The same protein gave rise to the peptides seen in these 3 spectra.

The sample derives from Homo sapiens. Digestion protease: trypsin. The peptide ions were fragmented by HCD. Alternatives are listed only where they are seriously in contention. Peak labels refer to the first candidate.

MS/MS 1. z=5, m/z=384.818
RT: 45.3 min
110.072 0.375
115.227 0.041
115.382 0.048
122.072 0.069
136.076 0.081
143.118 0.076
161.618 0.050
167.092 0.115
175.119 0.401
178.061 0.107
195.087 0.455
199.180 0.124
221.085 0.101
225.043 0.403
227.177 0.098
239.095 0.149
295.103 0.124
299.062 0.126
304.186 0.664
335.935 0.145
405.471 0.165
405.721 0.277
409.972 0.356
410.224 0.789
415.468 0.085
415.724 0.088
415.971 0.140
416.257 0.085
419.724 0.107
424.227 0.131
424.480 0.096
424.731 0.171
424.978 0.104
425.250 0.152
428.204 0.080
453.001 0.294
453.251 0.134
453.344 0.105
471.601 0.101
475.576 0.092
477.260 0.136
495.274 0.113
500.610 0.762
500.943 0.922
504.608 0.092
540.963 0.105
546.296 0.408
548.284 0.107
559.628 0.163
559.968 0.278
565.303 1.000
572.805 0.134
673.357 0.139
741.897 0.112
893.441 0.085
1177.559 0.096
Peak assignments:
175.119  y(1)
304.186  y(4) 2+
425.250  y(6) 2+
471.601  y(10) 3+
500.610  y(11) 3+
546.296  y(12) 3+
565.303  y(13) 3+
227.177  b(2)
477.260  y(3)-NH3
741.897  y(11)-NH3 2+
199.180  a(2)
110.072  imm. H
136.076  imm. Y
500.943  y(11) 3+ isotope
Plausible peptides:
#1 LLGHSLRYMLELYRR	very high, 99%

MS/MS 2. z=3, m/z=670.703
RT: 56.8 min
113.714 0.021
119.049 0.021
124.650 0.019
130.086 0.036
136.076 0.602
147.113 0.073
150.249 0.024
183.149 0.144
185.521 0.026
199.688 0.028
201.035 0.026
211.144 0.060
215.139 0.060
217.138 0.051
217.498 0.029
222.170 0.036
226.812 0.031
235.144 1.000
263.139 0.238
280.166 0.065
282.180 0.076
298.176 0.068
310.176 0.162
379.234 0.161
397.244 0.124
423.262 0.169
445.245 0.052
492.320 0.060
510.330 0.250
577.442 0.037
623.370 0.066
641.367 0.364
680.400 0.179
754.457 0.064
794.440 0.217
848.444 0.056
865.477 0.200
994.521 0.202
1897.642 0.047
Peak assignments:
147.113  y(1)
310.176  y(2)
423.262  y(3)
623.370  y(5)
680.400  y(6)
794.440  y(7)
865.477  y(8)
994.521  y(9)
263.139  b(2)
130.086  y(1)-NH3
848.444  y(8)-NH3
641.367  b(6)-H2O
754.457  b(7)-H2O
235.144  a(2)
183.149  int(PI-CO)
211.144  int(PI)
280.166  int(PIS-H2O)
298.176  int(PIS)
397.244  int(VPIS)
510.330  int(PISVL)
136.076  imm. Y
Plausible peptides:
#1 YVPISVLMIEANGSILYK	very high, 99%

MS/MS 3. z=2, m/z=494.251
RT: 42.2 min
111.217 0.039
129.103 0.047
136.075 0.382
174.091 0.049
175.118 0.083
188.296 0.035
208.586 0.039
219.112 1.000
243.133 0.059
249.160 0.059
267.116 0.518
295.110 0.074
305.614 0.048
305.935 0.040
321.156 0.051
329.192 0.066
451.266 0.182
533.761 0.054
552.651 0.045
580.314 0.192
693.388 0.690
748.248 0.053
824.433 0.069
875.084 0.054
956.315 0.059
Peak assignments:
175.118  y(1)
451.266  y(3)
693.388  y(5)
824.433  y(6)
295.110  b(2)
321.156  y(2)-NH3
267.116  a(2)
243.133  int(LE)
136.075  imm. Y
Plausible peptides:
#1 YMLELYR	very high, 99%

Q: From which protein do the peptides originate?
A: Bone morphogenetic protein 15 (BMP15, O95972).

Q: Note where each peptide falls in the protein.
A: LLGHSLRYMLELYRR (62-76), YMLELYR (69-75), YVPISVLMIEANGSILYK (362-379).

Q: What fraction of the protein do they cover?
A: 8% of the sequence (33 out of 392 residues).